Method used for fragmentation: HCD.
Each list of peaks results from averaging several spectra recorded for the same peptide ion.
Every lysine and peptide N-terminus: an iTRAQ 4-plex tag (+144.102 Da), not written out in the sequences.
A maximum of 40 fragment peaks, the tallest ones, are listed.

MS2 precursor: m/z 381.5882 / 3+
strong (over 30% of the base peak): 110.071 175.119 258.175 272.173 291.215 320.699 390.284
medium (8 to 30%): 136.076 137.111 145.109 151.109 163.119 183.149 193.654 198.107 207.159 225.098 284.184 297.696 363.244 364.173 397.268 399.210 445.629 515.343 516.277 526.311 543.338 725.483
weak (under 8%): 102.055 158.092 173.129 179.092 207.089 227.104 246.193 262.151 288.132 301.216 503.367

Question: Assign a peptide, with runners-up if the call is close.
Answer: RIEPLVK 99%

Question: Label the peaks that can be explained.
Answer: 102.06 = imm E; 145.11 = intact tag; 151.11 = b(1)++; 227.10 = int EP; 272.17 = b(3)++; 291.22 = y(1); 320.70 = b(4)++; 390.28 = y(2); 397.27 = b(2)-NH3; 503.37 = y(3); 515.34 = a(3); 526.31 = b(3)-NH3; 543.34 = b(3)

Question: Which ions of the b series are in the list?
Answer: b1, b3 and b4.

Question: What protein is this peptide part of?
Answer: Probable plastid-lipid-associated protein 1, chloroplastic (PAP1, O81439), residues 163 to 169.

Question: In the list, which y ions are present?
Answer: y1, y2 and y3.

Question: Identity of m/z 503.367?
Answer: What appears at m/z 503.367 is y(3), namely the last 3 residues (LVK), charge 1+.